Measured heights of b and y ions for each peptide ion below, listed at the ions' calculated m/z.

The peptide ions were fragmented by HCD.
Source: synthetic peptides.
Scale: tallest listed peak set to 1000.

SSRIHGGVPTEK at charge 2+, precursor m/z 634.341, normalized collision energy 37
794.427 1000 [b8],
474.256 721 [y4],
147.113 715 [y1],
581.315 438 [b5],
695.358 400 [b7],
276.155 343 [y2],
348.183 341 [b7^2],
397.717 327 [b8^2],
377.203 201 [y3],
331.172 153 [b3],
1121.570 141 [b11],
496.767 123 [b10^2],
992.527 114 [b10],
824.426 92 [y8]

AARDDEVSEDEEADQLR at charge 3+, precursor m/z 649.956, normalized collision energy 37
602.326 1000 [y5],
658.279 863 [b6],
731.368 688 [y6],
416.262 680 [y3],
757.348 651 [b7],
175.119 622 [y1],
529.237 616 [b5],
531.289 525 [y4],
975.438 494 [y8],
860.411 402 [y7],
1088.449 390 [b10],
973.422 250 [b9],
844.380 247 [b8],
1104.480 173 [y9],
288.203 126 [y2]

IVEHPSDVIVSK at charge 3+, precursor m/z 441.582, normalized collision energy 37
234.145 1000 [y2],
844.477 553 [y8],
333.213 467 [y3],
147.113 376 [y1],
446.297 235 [y4],
877.441 207 [b8],
213.160 180 [b2],
778.373 153 [b7],
747.425 136 [y7],
491.272 133 [y9^2],
422.742 118 [y8^2],
545.366 110 [y5],
479.261 92 [b4],
660.393 65 [y6],
605.327 26 [y11^2],
981.536 21 [y9],
555.793 17 [y10^2],
389.690 12 [b7^2],
990.525 9 [b9],
342.202 8 [b3],
576.314 7 [b5],
663.346 6 [b6],
223.652 5 [y4^2]

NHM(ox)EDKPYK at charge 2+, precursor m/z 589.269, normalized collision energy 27
252.109 1000 [b2],
926.429 653 [y7],
532.247 635 [y8^2],
407.229 554 [y3],
535.324 511 [y4],
643.214 432 [b5],
147.113 230 [y1],
779.393 217 [y6],
771.309 208 [b6],
516.216 188 [b8^2],
650.351 145 [y5],
310.176 128 [y2],
399.145 109 [b3],
1031.425 103 [b8],
528.187 35 [b4]

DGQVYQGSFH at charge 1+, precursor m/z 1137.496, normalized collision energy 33
156.077 1000 [y1],
301.114 934 [b3],
447.199 905 [y4],
738.321 578 [y6],
400.183 557 [b4],
303.145 447 [y2],
390.177 294 [y3],
575.257 241 [y5],
563.246 203 [b5],
837.389 146 [y7],
1022.469 135 [y9],
748.326 89 [b7],
691.305 72 [b6],
173.056 67 [b2],
835.358 56 [b8],
965.448 26 [y8]

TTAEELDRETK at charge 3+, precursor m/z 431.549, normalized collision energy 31
545.772 1000 [y9^2],
596.296 346 [y10^2],
510.254 328 [y8^2],
248.160 216 [y2],
890.458 191 [y7],
203.103 163 [b2],
445.733 163 [y7^2],
761.415 136 [y6],
147.113 127 [y1],
648.331 116 [y5],
533.304 103 [y4],
1019.500 66 [y8],
381.211 49 [y6^2],
267.156 24 [y4^2],
916.437 19 [b8],
1045.480 14 [b9],
377.203 13 [y3],
324.669 11 [y5^2],
1090.537 7 [y9]

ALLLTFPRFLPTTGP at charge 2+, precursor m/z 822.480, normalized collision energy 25
985.547 1000 [y9],
1132.615 741 [y10],
1172.719 686 [b10],
298.213 641 [b3],
1233.663 613 [y11],
472.240 607 [y5],
512.344 323 [b5],
411.297 304 [b4],
116.071 264 [y1],
173.092 234 [y2],
274.140 167 [y3],
185.128 163 [b2],
659.413 140 [b6],
1471.867 124 [b13],
1370.819 119 [b12],
730.419 78 [y13^2]

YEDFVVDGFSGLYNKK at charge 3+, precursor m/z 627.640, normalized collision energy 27
794.904 1000 [y14^2],
293.113 430 [b2],
859.425 306 [y15^2],
614.322 284 [y11^2],
663.856 275 [y12^2],
737.390 255 [y13^2],
809.452 229 [y7],
408.140 176 [b3],
147.113 168 [y1],
507.274 131 [y9^2],
1128.568 131 [y10],
722.420 121 [y6],
564.788 112 [y10^2],
1013.541 105 [y9],
1227.637 91 [y11],
654.277 64 [b5],
956.520 54 [y8],
405.229 50 [y7^2],
552.314 48 [y4],
275.208 39 [y2],
555.209 37 [b4]

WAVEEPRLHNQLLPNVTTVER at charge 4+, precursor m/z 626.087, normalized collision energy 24
458.248 1000 [y8^2],
793.926 960 [b13^2],
605.325 952 [y5],
915.489 930 [y8],
899.473 675 [b15^2],
504.278 661 [y4],
737.383 654 [b12^2],
491.925 500 [b12^3],
680.841 310 [b11^2],
529.619 253 [b13^3],
454.230 229 [b11^3],
403.230 208 [y3],
599.985 188 [b15^3],
704.394 174 [y6],
949.008 166 [b16^2],
258.124 152 [b2],
818.437 147 [y7],
303.166 145 [y5^2],
772.420 115 [y20^3],
748.741 105 [y19^3],
666.690 94 [b17^3],
633.008 77 [b16^3],
304.162 75 [y2],
514.790 68 [y9^2],
616.812 63 [b10^2],
615.277 47 [b5],
175.119 47 [y1],
561.970 45 [b14^3],
715.719 40 [y18^3],
252.642 39 [y4^2],
1028.573 39 [y9],
999.531 34 [b17^2],
357.192 31 [b3],
352.701 28 [y6^2],
559.791 28 [b9^2],
629.690 26 [y16^3],
700.373 17 [b18^3]

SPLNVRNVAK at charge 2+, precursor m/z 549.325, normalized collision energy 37
800.474 1000 [y7],
147.113 794 [y1],
913.558 661 [y8],
505.809 592 [y9^2],
185.092 547 [b2],
781.432 433 [b7],
218.150 349 [y2],
951.537 316 [b9],
880.500 279 [b8],
391.219 238 [b7^2],
686.431 232 [y6],
587.362 209 [y5],
298.176 129 [b3],
412.219 123 [b4],
440.754 121 [b8^2],
667.389 97 [b6],
457.283 84 [y8^2],
1010.611 75 [y9],
317.218 47 [y3],
511.287 45 [b5]

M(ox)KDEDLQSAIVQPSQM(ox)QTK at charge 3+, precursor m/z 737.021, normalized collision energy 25
835.398 1000 [y7],
574.269 325 [b10^2],
1034.446 280 [b9],
418.203 265 [y7^2],
963.456 235 [y8],
1062.525 211 [y9],
517.727 205 [b9^2],
1147.530 202 [b10],
623.803 155 [b11^2],
1246.598 82 [b11],
482.208 75 [b8^2],
687.832 67 [b12^2],
876.377 64 [b7],
1374.657 59 [b12],
438.692 48 [b7^2],
748.318 45 [b6],
1175.609 36 [y10]

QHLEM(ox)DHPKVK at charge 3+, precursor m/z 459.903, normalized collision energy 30
471.329 1000 [y4],
147.113 483 [y1],
556.792 476 [y9^2],
304.698 222 [y5^2],
246.181 218 [y2],
500.250 147 [y8^2],
616.298 134 [b10^2],
266.125 113 [b2],
435.729 110 [y7^2],
236.168 108 [y4^2],
608.388 105 [y5],
625.322 86 [y10^2],
374.276 77 [y3],
870.450 40 [y7],
723.415 38 [y6]

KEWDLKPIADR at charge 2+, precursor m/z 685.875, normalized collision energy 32
571.320 1000 [y5],
175.119 438 [y1],
812.499 386 [y7],
1113.605 381 [y9],
699.415 376 [y6],
927.526 306 [y8],
557.306 287 [y9^2],
1242.648 173 [y10],
559.251 166 [b4],
621.828 143 [y10^2],
800.430 125 [b6],
672.335 114 [b5],
444.224 91 [b3],
258.145 75 [b2],
361.183 57 [y3],
1196.631 47 [b10],
464.267 32 [y8^2],
406.753 27 [y7^2],
290.146 25 [y2]